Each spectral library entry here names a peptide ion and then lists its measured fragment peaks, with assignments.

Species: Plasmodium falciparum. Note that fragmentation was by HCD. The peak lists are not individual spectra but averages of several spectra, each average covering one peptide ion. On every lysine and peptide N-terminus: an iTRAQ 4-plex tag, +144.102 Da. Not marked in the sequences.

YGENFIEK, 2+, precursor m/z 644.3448
-----
102.055 = 8.0 [imm E]
110.072 = 36.3
129.103 = 16.5
130.087 = 8.5
136.077 = 29.6 [imm Y]
145.109 = 70.5 [tag ion]
147.114 = 13.0
175.120 = 14.3
213.089 = 6.5
228.183 = 10.3
244.094 = 5.9 [int. EN]
262.121 = 5.2 [int. NF]
264.136 = 8.0
280.179 = 9.3 [a1]
288.205 = 11.1
291.217 = 100.0 [y1]
308.175 = 20.0 [b1]
402.250 = 19.7 [y2-H2O]
405.261 = 5.8
420.260 = 49.1 [y2]
438.287 = 5.5
454.197 = 8.8
466.245 = 9.2 [a3]
494.240 = 22.4 [b3]
519.304 = 6.2
533.346 = 27.5 [y3]
542.347 = 6.3
567.254 = 13.6
608.284 = 25.0 [b4]
635.344 = 7.2 [precursor-H2O 2+]
635.838 = 11.8 [precursor-NH3 2+]
680.344 = 6.1
680.416 = 14.1 [y4]
727.359 = 12.6 [a5]
755.354 = 23.9 [b5]
794.461 = 15.4 [y5]
868.439 = 7.9 [b6]
980.525 = 22.6 [y7]
997.483 = 6.5 [b7]
1143.590 = 42.8
-----
Probability correct: 99%